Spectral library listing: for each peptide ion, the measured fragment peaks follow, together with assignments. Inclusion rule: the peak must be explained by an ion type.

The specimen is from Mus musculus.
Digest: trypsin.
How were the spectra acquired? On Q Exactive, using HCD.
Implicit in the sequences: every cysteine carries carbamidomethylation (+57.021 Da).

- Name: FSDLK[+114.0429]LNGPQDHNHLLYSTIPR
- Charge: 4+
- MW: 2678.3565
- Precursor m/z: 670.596
Ion m/z,I(rel),Annotation
736.398,10000,y6
849.484,7168,y7
573.338,6187,y5
874.446,4670,y15++
988.011,4458,y17++
931.469,4351,y16++
207.113,4292,a2
350.134,2805,b3
859.405,2771,b14++
845.930,2766,y14++
272.171,2186,y2
486.304,2014,y4
235.108,1812,b2
739.727,1678,y18+++
922.964,1510,y16-NH3++
705.358,1471,b5
733.378,1404,y12++
962.572,1378,y8
818.445,1368,b6
255.145,1309,y2-NH3
979.498,1289,y17-NH3++
356.230,1288,int(LK[+114.0429])
332.125,1213,b3-H2O
675.865,1188,y11++
471.258,1166,int(DLK[+114.0429])
844.771,1041,y21+++
777.410,824,y19+++
815.764,805,y20+++
385.257,786,y3
558.288,775,int(SDLK[+114.0429])
850.898,760,b14-NH3++
1099.616,751,y9
//
Confidence in the match: very strong, 99%

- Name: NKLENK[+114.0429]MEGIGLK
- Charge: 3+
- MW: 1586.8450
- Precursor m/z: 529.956
Ion m/z,I(rel),Annotation
616.365,10000,y6
129.102,7729,y1-H2O
747.407,6689,y7
487.323,4617,y5
147.113,4067,y1
317.218,3247,y3
130.086,2837,y1-NH3
226.118,2756,b2-NH3
356.230,1807,b3
598.358,1785,y6-H2O
243.147,1715,b2
485.273,1625,b4
599.310,1532,b5
737.414,1356,y12++
495.273,1183,y8++
171.112,1016,int(GI)
486.266,981,y8-H2O++
673.358,899,y11++
338.218,898,b3-H2O
187.071,860,int(EG)
421.226,814,b6++
//
Confidence in the match: very strong, 99%

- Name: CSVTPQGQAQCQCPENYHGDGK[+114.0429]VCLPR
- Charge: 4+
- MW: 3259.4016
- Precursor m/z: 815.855
Ion m/z,I(rel),Annotation
878.415,10000,y14++
448.186,6594,b4
958.428,4784,y15++
1102.473,4194,y17++
329.127,3387,b3-H2O
347.137,3236,b3
1013.948,3116,y16-NH3++
1115.562,3031,y9
430.174,2588,b4-H2O
1202.525,2489,y19++ M+1
1252.621,2237,y10
943.515,2223,y7
248.070,2205,b2
673.292,1944,b6
411.198,1839,int(PQGQ)
1157.998,1760,y18-NH3++
226.118,1706,int(PQ)
289.097,1598,int(QC)
950.419,1565,y15-NH3++ M+1
858.376,1515,b8
545.291,1430,y4
272.171,1426,y2
1093.969,1337,y17-NH3++
610.294,1269,int(PQGQAQ)
1202.024,1247,y19++
949.925,1224,y15-NH3++
644.353,1114,y5
482.235,1086,int(PQGQA)
//
Confidence in the match: very strong, 99%